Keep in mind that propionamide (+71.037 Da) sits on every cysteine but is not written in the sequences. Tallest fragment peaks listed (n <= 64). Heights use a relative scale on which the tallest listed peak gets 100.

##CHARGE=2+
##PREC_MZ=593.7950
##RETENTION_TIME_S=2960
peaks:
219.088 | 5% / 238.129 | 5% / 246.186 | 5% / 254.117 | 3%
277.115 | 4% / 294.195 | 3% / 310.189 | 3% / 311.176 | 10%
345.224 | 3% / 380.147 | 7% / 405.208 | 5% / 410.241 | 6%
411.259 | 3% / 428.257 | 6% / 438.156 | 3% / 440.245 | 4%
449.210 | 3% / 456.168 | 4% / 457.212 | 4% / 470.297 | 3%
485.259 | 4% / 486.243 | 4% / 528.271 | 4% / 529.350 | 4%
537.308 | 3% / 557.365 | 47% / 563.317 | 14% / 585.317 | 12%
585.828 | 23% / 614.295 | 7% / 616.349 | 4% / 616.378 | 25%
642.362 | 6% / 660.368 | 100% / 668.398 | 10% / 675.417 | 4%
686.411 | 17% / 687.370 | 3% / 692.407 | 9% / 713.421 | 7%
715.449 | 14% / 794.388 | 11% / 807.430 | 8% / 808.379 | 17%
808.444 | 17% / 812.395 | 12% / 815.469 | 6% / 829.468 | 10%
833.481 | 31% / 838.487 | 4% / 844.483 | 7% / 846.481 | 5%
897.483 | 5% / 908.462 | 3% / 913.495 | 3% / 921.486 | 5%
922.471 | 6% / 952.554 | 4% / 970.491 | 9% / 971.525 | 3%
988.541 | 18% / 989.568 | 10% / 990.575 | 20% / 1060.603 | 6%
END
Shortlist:
  SEYFPTLSSR, probable
Mods: none
Molecular formula: C53H79N13O18
Calculated monoisotopic mass: 1185.5666 Da
Observed mass: 1185.575 Da
Stretches of unproven order: S1-E2, T6-R10
Labelled peaks:
b3	380.147
y5	563.317
y6-H2O	642.362
y6	660.368
y7	807.430
y8	970.491

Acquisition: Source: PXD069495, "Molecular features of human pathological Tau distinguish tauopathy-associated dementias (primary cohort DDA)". Sample source (organism): Homo sapiens. Digestion was done with trypsin. MS/MS acquired on timsTOF Pro.